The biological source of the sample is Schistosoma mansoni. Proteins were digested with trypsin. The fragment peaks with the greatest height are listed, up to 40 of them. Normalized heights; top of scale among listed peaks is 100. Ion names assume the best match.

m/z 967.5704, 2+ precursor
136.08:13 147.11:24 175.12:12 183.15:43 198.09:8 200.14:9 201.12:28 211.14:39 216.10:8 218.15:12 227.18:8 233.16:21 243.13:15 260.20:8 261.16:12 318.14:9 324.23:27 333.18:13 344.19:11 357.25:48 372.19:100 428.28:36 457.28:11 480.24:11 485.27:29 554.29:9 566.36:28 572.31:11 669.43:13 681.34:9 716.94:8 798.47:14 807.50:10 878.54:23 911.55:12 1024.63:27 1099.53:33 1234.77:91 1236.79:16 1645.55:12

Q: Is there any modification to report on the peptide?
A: Yes. Modification entry: cyclisation to pyroglutamate on the N-terminus.

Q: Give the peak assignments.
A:
* 147.11 = y1 +K
* 260.20 = y2 +L
* 357.25 = y3 +P
* 428.28 = y4 +A
* 669.43 = y6 +LQ
* 798.47 = y7 +E
* 911.55 = y8 +L
* 1024.63 = y9 +L
* 1234.77 = y11 +PI
* 372.19 = b3 +[Gln->pyro-Glu]-QIF
* 485.27 = b4 +L
* 572.31 = b5 +S
* 554.29 = b5-H2O
* 344.19 = a3
* 457.28 = a4
* 183.15 = PI-CO internal
* 198.09 = SQ-H2O internal
* 201.12 = LS internal
* 211.14 = PI internal
* 216.10 = SQ internal
* 227.18 = IL internal
* 233.16 = IF-CO internal
* 243.13 = LE internal
* 261.16 = IF internal
* 324.23 = PIL internal
* 566.36 = PILLE internal

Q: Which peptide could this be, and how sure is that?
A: [Gln->pyro-Glu]-QIFLSQPILLELQAPLK (prob. 99%)

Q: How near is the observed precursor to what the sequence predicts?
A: Using the theoretical m/z of 967.5717, one obtains an error of -1.3 ppm.

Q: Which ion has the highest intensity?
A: m/z 372.19 is identified as b3, representing the first 3 residues (QIF), charge 1+.